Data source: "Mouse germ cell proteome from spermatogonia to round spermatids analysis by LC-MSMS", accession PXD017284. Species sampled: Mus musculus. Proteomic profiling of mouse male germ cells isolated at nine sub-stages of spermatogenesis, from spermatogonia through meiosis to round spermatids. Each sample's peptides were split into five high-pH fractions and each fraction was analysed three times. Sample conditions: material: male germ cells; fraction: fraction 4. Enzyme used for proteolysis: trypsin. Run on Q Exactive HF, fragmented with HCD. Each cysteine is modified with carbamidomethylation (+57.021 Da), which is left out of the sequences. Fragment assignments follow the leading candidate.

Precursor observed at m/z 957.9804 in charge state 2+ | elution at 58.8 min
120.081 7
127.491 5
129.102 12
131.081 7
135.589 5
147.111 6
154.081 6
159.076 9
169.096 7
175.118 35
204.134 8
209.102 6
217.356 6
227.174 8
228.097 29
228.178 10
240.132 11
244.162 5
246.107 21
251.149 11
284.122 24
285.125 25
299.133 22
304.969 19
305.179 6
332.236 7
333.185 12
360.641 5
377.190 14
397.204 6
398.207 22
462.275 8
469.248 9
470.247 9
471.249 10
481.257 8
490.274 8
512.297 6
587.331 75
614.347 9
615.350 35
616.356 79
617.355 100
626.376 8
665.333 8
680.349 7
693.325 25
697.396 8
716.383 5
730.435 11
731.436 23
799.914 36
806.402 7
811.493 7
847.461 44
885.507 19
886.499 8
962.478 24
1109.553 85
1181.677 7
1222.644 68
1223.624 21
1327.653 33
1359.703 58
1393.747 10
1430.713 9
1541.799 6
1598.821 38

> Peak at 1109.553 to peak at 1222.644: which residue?
Gap: 113.091 | Match: leucine or isoleucine (L/I) | Residue mass: 113.084

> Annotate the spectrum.
- F immonium, 120.08
- a2, 131.08
- b2, 159.08
- internal AP, 169.10
- y1, 175.12
- internal AH, 209.10
- b3-18, 228.10
- internal APA, 240.13
- b3, 246.11
- internal HL, 251.15
- b4-18, 299.13
- y3, 333.19
- internal PAAH, 377.19
- internal PAAHL, 490.27
- a8, 665.33
- y12^2+, 680.35
- b8, 693.33
- y15^2+, 799.91
- b9, 806.40
- y8, 847.46
- y9, 962.48
- y10, 1109.55
- y11, 1222.64
- y12, 1359.70
- y13, 1430.71
- y15, 1598.82

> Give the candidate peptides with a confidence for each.
SASAPAAHLFDSSQLVSAR
ID confidence: 99%
Alternative assignments: n/a

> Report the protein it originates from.
Junction-mediating and -regulatory protein (Jmy, Q9QXM1), residues 849 to 867.